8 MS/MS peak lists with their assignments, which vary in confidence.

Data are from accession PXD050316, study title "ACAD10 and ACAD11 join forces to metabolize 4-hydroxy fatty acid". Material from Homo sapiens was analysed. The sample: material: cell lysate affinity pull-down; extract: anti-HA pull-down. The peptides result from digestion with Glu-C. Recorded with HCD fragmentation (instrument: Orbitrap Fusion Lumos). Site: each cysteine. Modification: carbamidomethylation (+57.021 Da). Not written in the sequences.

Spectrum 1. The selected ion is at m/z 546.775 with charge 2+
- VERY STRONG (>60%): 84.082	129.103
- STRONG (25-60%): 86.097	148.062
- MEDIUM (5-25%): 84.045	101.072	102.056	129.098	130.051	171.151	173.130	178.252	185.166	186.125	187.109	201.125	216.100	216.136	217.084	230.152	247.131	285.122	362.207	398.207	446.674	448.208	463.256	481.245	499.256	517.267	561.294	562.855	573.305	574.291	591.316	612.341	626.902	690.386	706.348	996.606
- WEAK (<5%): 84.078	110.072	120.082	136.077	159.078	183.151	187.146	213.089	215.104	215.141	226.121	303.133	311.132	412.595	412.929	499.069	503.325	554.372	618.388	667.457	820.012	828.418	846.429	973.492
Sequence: SQSLTLTDVE (good, 95%)
Mods: none
Monoisotopic mass: 1091.5346 Da
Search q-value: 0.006
From protein: Beta-casein (CSN2, P02666)
Ion assignments: 84.045 -> imm(E-H2O), 86.097 -> imm(L/I), 101.072 -> imm(Q), 102.056 -> imm(E), 130.051 -> y1-H2O+, 148.062 -> y1+, 216.100 -> b2+, 247.131 -> y2+, 285.122 -> b3-H2O+, 303.133 -> b3+, 398.207 -> b4-H2O+, 499.256 -> b5-H2O+, 517.267 -> b5+, 612.341 -> b6-H2O+, 828.418 -> b8-H2O+, 846.429 -> b8+

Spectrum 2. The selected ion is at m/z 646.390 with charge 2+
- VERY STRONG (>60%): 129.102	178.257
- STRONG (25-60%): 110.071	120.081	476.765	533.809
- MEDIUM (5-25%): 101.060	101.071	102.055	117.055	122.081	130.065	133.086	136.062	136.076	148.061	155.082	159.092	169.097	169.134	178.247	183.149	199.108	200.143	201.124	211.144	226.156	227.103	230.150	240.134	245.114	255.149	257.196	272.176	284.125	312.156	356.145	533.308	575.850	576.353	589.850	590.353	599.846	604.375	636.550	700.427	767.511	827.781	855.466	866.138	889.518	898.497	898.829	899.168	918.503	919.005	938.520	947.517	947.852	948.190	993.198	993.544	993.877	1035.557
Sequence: no peptide assigned

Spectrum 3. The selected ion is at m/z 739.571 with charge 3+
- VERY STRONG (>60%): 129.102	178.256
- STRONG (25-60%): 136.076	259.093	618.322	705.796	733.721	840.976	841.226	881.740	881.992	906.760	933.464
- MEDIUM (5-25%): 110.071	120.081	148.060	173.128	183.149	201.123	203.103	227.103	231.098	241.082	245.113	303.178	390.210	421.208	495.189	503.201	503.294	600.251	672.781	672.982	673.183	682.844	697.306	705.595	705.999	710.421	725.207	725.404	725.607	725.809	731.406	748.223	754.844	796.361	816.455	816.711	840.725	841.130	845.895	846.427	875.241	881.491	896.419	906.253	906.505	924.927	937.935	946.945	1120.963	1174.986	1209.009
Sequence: no peptide assigned

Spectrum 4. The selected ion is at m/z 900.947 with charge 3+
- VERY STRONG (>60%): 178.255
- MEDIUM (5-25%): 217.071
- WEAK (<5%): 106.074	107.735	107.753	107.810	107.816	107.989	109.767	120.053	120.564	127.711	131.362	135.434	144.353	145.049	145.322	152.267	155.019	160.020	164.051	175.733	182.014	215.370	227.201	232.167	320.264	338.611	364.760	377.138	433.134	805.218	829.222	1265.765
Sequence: unassigned

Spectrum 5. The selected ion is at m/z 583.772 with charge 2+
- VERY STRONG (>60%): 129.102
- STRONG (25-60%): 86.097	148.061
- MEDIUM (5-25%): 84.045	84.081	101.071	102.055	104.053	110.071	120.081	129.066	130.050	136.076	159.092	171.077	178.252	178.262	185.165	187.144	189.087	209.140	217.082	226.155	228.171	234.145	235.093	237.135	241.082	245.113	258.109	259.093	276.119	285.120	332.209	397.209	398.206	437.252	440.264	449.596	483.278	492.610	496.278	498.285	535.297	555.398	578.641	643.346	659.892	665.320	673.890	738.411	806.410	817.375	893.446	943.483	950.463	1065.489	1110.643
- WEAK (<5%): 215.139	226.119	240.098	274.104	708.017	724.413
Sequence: no peptide assigned

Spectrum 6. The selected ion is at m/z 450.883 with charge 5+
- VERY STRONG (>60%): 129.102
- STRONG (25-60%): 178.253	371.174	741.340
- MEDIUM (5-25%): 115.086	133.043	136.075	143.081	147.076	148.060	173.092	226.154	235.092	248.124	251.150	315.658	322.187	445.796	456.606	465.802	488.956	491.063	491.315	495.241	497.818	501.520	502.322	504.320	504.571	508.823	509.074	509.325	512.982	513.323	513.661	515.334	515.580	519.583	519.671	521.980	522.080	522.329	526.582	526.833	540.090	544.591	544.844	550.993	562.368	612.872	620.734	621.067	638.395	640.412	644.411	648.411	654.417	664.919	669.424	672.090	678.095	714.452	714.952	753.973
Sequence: unknown

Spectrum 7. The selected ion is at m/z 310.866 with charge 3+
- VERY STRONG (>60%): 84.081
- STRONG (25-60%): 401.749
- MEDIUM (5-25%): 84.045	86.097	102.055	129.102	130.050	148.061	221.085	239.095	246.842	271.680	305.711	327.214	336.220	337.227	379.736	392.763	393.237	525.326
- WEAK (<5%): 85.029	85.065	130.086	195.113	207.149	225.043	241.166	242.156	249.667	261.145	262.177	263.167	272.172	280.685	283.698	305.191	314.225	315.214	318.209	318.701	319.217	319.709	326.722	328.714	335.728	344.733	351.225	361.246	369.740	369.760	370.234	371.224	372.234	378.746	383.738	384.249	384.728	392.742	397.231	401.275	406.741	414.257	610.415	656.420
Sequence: KTRRKLE (good, 95%)
Mods: none
Monoisotopic mass: 929.5770 Da
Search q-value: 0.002
From protein: Myosin-9 (MYH9, P35579)
Ion assignments: 84.045 -> imm(E-H2O), 84.081 -> imm(K-NH3), 86.097 -> imm(L/I), 102.055 -> imm(E), 130.050 -> y1-H2O+, 148.061 -> y1+, 261.145 -> y2+, 263.167 -> b4-NH3++, 271.680 -> b4++, 305.191 -> p-NH3+++, 326.722 -> b5-H2O++, 327.214 -> b5-NH3++, 335.728 -> b5++, 351.225 -> y5++, 392.742 -> y6-H2O++, 393.237 -> y6-NH3++, 401.749 -> y6++, 414.257 -> int TRR, 525.326 -> b4-NH3+

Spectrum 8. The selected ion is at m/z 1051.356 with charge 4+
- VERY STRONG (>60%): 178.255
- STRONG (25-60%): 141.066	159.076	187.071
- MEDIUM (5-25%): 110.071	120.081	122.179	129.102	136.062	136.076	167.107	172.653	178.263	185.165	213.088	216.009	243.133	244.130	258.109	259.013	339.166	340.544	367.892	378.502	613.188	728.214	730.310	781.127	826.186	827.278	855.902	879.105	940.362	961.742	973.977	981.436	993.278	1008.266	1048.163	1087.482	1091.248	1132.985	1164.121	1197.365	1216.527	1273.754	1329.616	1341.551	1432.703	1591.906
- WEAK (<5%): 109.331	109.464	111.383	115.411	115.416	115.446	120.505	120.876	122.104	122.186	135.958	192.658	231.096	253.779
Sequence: unknown